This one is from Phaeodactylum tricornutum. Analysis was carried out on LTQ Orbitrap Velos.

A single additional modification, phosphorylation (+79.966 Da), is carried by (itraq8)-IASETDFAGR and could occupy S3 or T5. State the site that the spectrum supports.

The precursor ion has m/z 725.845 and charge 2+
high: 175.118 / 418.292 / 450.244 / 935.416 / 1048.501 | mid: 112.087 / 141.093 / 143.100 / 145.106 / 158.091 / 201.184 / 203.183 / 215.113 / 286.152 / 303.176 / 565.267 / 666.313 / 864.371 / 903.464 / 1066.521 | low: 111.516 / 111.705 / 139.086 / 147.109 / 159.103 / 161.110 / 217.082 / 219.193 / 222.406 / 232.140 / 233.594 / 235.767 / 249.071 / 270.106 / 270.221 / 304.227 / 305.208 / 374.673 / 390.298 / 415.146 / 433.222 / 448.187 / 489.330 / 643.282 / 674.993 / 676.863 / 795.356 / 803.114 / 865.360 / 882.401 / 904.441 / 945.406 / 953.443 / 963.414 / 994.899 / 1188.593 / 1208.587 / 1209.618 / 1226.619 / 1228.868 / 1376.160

The site that agrees with y6 at 666.313 and y7 at 795.356 is S3 and not T5. It sits on S3: (itraq8)-IAS(ph)ETDFAGR.

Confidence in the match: 0.98
Fragment annotation:
mz,ion
450.244,y4
935.416,y9-H3PO4
175.118,y1
418.292,b1
158.091,y1-NH3
666.313,y6
303.176,y3
215.113,y2-NH3
864.371,y8-H3PO4
112.087,R-NH3 immonium
565.267,y5
903.464,b6-H3PO4
286.152,y3-NH3
305.208,whole tag
795.356,y7
390.298,a1
433.222,y4-NH3
217.082,internal TD
676.863,prec-H3PO4^2+
489.330,b2
232.140,y2
865.360,y8-H3PO4 isotope